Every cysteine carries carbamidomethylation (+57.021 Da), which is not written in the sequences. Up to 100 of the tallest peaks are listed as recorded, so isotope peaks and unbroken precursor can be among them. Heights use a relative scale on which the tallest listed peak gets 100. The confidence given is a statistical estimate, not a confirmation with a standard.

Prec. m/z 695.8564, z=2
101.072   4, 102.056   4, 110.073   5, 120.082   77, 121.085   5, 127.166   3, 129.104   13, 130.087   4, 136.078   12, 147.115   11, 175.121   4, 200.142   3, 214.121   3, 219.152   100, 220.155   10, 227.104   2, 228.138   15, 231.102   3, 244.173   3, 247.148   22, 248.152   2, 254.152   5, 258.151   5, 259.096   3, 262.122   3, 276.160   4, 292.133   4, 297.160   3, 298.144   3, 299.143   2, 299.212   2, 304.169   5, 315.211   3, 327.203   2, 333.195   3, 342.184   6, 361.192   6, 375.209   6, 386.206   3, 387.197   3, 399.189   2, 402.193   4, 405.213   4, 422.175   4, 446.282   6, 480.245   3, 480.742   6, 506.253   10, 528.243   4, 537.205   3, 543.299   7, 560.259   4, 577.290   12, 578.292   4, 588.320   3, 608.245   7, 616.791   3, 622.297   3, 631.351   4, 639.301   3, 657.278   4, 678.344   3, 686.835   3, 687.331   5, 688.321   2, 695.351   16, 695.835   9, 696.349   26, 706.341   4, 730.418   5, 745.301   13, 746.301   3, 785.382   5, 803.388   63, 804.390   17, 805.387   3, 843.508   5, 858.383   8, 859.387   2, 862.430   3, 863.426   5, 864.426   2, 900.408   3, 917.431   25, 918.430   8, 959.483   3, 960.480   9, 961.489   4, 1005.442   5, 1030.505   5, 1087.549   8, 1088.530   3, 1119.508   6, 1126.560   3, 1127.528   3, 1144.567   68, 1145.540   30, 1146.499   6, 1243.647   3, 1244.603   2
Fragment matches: 147.115 (y1); 276.160 (y2); 506.253 (y4); 577.290 (y5); 706.341 (y6); 803.388 (y7); 402.193 (y7 2+); 917.431 (y8); 1030.505 (y9); 1087.549 (y10); 1144.567 (y11); 1243.647 (y12); 247.148 (b2); 304.169 (b3); 361.192 (b4); 588.320 (b6); 1244.603 (b12); 129.104 (y1-H2O); 130.087 (y1-NH3); 258.151 (y2-H2O); 387.197 (y3-H2O); 560.259 (y5-NH3); 688.321 (y6-H2O); 785.382 (y7-H2O); 900.408 (y8-NH3); 1126.560 (y11-H2O); 1127.528 (y11-NH3); 219.152 (a2); 333.195 (a4); 200.142 (int LN-CO); 214.121 (int VGG); 227.104 (int PE); 228.138 (int LN); 231.102 (int TE); 259.096 (int EE); 298.144 (int PEA); 342.184 (int GGLN); 399.189 (int PEAT); 657.278 (int PEATEE); 102.056 (E immonium); 120.082 (F immonium); 121.085 (F immonium iso1); 220.155 (a2 iso1); 248.152 (b2 iso1); 578.292 (y5 iso1); 804.390 (y7 iso1); 805.387 (y7 iso2); 918.430 (y8 iso1)
Peptide call: FVGGLNPEATEEK [very strong, 99%]
Mods: none; Molecular formula: C61H95N15O22; Precursor error: +14.8 ppm; Backbone bonds with an ion: 11 of 12

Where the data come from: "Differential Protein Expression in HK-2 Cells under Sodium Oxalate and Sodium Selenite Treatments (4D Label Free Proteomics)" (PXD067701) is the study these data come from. Origin (species): Homo sapiens. Sample conditions: strain: HK-2; material: cells; treatment: sodium oxalate. Proteolytic enzyme: trypsin. Instrument and fragmentation method: Q Exactive, HCD.